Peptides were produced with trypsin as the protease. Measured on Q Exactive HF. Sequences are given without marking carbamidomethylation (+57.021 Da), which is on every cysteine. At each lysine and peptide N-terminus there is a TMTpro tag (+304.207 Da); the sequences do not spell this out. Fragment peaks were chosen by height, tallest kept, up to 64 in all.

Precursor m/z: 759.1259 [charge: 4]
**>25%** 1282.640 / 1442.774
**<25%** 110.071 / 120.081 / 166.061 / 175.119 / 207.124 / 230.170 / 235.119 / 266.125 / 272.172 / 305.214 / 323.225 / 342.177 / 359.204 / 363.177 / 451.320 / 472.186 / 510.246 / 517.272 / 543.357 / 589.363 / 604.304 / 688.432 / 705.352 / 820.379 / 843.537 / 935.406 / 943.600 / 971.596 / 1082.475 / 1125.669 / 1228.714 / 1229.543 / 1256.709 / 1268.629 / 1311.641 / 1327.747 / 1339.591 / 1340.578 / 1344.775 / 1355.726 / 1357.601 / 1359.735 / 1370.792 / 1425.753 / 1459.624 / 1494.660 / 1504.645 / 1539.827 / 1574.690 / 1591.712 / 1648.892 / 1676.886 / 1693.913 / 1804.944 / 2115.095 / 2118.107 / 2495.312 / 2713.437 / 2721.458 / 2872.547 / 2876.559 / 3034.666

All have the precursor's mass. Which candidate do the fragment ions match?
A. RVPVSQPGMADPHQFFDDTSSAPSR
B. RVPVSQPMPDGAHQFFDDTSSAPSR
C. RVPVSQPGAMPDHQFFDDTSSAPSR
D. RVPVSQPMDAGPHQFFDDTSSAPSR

A: RVPVSQPGMADPHQFFDDTSSAPSR.

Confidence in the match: almost certain
Peak assignments:
110.071,immonium H
120.081,immonium F
175.119,y1
207.124,internal PH-CO
235.119,internal PH
266.125,internal HQ
305.214,intact tag
342.177,y3-NH3
359.204,y3
363.177,internal PHQ
472.186,internal PGMAD
510.246,internal PHQF
517.272,y5
543.357,b2-NH3
604.304,y6
705.352,y7
820.379,y8
843.537,b5
935.406,y9
943.600,a6
971.596,b6
1082.475,y10
1125.669,b8
1228.714,a9
1229.543,y11
1256.709,b9
1327.747,b10
1339.591,y12-H2O
1340.578,y12-NH3
1357.601,y12
1425.753,b11-NH3
1442.774,b11
1494.660,y13
1539.827,b12
1574.690,y14-NH3
1591.712,y14
1648.892,a13
1676.886,b13
1804.944,b14